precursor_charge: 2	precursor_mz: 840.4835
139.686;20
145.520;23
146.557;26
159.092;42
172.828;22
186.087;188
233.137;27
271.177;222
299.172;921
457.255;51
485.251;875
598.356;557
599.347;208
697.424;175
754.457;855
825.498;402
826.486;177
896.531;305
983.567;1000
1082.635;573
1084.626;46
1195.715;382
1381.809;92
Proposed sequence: (+43.01)-AALWLVSAAGVPLAAAR (confidence 0.85)
Modified residues: carbamylation on the N-terminus
Calculated mass: 1678.9519 Da
Explained intensity: 82%
Bonds covered: 8 of 16
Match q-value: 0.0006
Order not fixed by the main ion series: A1-A2, G10-R17
Annotation: 159.09 (W immonium) | 186.09 (b2) | 271.18 (a3) | 299.17 (b3) | 457.26 (a4) | 485.25 (b4) | 754.46 (y8) | 825.50 (y9) | 896.53 (y10) | 983.57 (y11) | 1082.64 (y12) | 1195.72 (y13) | 1381.81 (y14)

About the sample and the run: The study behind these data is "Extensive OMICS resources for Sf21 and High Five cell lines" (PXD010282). Species in the dataset: Spodoptera frugiperda and Trichoplusia ni. Sample conditions: strain: High Five; material: cells; extract: tryptic peptides, high pH reversed-phase prefractionated; method: MaxQuant Andromeda peak list, HCD FTMS. Proteolysis: trypsin. Fragments with a clear isotope pattern were recalculated as singly charged ions.